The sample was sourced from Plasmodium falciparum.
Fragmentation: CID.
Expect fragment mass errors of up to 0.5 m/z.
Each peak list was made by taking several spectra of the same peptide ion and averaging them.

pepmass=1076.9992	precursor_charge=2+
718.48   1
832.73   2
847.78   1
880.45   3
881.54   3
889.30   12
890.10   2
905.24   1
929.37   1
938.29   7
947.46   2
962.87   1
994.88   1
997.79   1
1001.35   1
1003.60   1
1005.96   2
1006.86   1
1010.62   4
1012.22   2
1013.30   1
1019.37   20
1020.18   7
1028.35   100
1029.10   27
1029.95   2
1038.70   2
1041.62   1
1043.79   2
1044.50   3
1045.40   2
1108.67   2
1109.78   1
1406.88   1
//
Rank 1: YDIKEGGS(+79.97)DNIYTSNIKR, probability 90%
Calculated mass: 2151.9838 Da
Explained intensity: 55%
Backbone bonds with an ion: 1 of 17
Order not shown by the fragments: Y1-D2, I3-R18
Explained peaks:
938.29,y16(2+)
889.30,y16-H3PO4(2+)
947.46,b9-H3PO4
1028.35,p-H3PO4(2+)